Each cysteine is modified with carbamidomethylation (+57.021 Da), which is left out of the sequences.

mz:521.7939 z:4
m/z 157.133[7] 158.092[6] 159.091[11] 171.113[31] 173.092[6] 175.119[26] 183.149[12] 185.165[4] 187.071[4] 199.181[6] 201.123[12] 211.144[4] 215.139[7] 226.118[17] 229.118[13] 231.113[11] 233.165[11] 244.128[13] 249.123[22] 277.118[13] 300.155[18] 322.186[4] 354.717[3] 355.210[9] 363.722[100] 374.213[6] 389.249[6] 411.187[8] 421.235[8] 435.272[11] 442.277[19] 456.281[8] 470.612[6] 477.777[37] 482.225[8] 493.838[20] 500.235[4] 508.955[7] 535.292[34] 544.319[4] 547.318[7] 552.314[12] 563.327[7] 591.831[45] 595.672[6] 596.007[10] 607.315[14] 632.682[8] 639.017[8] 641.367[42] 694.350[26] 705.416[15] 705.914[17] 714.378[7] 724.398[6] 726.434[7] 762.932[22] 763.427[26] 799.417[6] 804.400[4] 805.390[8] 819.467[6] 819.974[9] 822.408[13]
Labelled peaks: 175.119 (y1 +R), 442.277 (y4 +PIG), 726.434 (y6 +QR), 363.722 (y6^2), 421.235 (y7^2 +D), 477.777 (y8^2 +I), 535.292 (y9^2 +D), 591.831 (y10^2 +I), 641.367 (y11^2 +V), 705.416 (y12^2 +K), 470.612 (y12^3), 762.932 (y13^2 +D), 508.955 (y13^3), 819.467 (y14^2 +L), 595.672 (y15^3 +F), 171.113 (b2 +GL), 300.155 (b3 +E), 158.092 (y1-NH3), 355.210 (y6-NH3^2), 183.149 (int(PI-CO)), 201.123 (int(LD-CO)), 211.144 (int(PI)), 229.118 (int(LD)), 244.128 (int(DK)), 249.123 (int(EF-CO)), 277.118 (int(EF)), 456.281 (int(LDKV)), 596.007 (y15^3 iso1), 705.914 (y12^2 iso1), 763.427 (y13^2 iso1), 819.974 (y14^2 iso1)
Ranked matches:
1. GLEFLDKVIDIDQRPIGR: 99%
Formula: C93H154N26O28
Calculated monoisotopic mass: 2083.1426 Da
Precursor mass error: +1.9 ppm
Intensity explained: 68%
Bonds covered: 13 of 17
Species: Ruegeria pomeroyi
Precursor neutral mass: 2083.146 Da
Residues whose order the peaks leave open: G1-L2, Q13-R14, P15-G17

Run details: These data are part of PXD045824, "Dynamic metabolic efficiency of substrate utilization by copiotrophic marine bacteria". The study covers Alteromonas macleodii and Ruegeria pomeroyi DSS-3. Two copiotrophic marine bacteria, Ruegeria pomeroyi DSS-3 and Alteromonas macleodii MIT1002, were grown in batch culture on glucose, acetate, or both at equal carbon equivalents. Growth, uptake, respiration and gene and protein expression were followed through the growth cycle to understand determinants of bacterial growth and carbon use efficiency. Proteomes of biological triplicates were measured by label-free LC-MS/MS. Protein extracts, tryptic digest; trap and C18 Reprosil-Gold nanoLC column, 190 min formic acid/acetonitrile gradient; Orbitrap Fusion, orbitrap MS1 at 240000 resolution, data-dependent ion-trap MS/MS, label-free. Sample conditions: strain: DSS-3; material: cells; medium: glucose + acetate. Proteolysis: trypsin. Instrument: Orbitrap Fusion.